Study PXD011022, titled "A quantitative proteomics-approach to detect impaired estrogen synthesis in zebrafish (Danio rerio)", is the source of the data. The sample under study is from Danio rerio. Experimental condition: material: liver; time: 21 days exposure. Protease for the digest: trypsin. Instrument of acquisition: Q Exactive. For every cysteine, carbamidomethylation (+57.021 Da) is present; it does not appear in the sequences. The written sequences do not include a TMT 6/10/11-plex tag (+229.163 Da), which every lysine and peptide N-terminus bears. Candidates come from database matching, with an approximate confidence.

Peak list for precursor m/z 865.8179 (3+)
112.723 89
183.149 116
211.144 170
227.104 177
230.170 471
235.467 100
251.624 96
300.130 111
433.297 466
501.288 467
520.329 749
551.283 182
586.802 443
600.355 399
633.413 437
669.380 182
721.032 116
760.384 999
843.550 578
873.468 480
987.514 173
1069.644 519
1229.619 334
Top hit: GVDVCINNAGLALPEPLLSGK (prob. 0.99)
PTMs: only the fixed ones
Calculated mass: 2594.4508 Da
Species: Danio rerio
Precursor neutral mass: 2594.432 Da
Order not fixed by the main ion series: G1-D3, N8-G10, L11-L13, P14-E15, P16-L17, G20-K21
Fragment ions:
183.149 internal LP-CO
211.144 internal LP
227.104 internal PE
230.170 intact tag
300.130 internal NNA
433.297 y2
501.288 b3
520.329 y3
600.355 b4
633.413 y4
760.384 b5
843.550 y6
873.468 b6
987.514 b7
1069.644 y8
1229.619 b10